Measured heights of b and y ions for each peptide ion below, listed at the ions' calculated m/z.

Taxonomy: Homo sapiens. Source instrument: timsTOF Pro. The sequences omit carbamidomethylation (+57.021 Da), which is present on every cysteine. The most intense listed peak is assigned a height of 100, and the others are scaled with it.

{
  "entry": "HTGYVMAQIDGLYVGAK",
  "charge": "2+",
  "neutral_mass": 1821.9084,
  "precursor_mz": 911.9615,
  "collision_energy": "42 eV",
  "mz": [1265.656, 459.199, 760.345, 374.240, 558.267, 1134.615, 1116.514, 935.520, 1173.536, 689.308, 822.436, 888.403, 707.409, 1063.578],
  "intensity": [100, 94, 92, 76, 67, 62, 56, 48, 47, 44, 39, 38, 24, 16],
  "annotation": ["y12", "b4", "b7", "y4", "b5", "y11", "b10", "y9", "b11", "b6", "y8", "b8", "y7", "y10"]
}

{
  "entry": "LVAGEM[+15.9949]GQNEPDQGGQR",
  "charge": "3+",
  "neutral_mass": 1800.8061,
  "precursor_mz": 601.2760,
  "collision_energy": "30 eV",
  "mz": [757.359, 660.306, 379.183, 1000.444, 417.220, 470.261, 617.296, 802.376, 545.279, 916.419, 886.401],
  "intensity": [100, 95, 78, 78, 67, 52, 49, 42, 35, 33, 28],
  "annotation": ["y7", "y6", "y7^2", "y9", "y4", "b5", "b6", "b8", "y5", "b9", "y8"]
}

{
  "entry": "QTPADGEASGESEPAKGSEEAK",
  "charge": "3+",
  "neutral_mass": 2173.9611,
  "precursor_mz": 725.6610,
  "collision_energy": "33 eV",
  "mz": [889.390, 831.876, 699.294, 1132.548, 748.384, 1014.935, 973.435, 1476.681, 738.844, 916.473, 620.289, 819.421],
  "intensity": [100, 92, 89, 88, 85, 84, 78, 78, 71, 63, 49, 19],
  "annotation": ["y18^2", "y17^2", "b7", "y11", "y7", "b21^2", "y20^2", "y15", "y15^2", "y9", "y6", "y8"]
}